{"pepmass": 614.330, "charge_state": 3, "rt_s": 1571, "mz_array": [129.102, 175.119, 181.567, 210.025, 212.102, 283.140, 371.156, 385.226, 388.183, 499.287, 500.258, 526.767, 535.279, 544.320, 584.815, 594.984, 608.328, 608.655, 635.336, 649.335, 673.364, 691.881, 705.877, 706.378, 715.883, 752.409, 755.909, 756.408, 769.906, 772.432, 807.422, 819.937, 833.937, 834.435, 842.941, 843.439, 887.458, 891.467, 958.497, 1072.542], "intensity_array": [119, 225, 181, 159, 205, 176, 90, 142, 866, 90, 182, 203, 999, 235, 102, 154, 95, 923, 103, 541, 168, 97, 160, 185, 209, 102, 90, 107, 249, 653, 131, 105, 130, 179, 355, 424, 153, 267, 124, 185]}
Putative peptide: RAGSQLRNADVELQQR [firm, 99%]
Chemical formula: C74H129N29O26; Calculated mass: 1839.9664 Da; Share of listed intensity explained: 68%; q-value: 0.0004; From protein: AP-2 complex subunit alpha-1 (AP2A1, O95782); Residues: 564-579; Specificity: one end was not made by the enzyme; Order not fixed by the main ion series: G3-Q5, L6-R7
Peak annotations: 175.12 = y1, 544.32 = y4, 673.36 = y5, 772.43 = y6, 887.46 = y7, 958.50 = y8, 1072.54 = y9, 807.42 = y14^2, 842.94 = y15^2, 500.26 = b5, 385.23 = b7^2, 535.28 = b10^2, 584.82 = b11^2, 649.34 = b12^2, 705.88 = b13^2, 769.91 = b14^2, 833.94 = b15^2, 834.44 = y15-NH3^2, 526.77 = b10-NH3^2, 608.33 = prec-H2O^3, 608.66 = prec-NH3^3, 706.38 = b13^2 M+1, 843.44 = y15^2 M+1

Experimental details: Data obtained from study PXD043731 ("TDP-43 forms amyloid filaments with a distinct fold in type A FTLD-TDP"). Species of origin: Homo sapiens. Protein cleavage by chymotrypsin. The instrument was Orbitrap Eclipse, and the fragmentation method was HCD.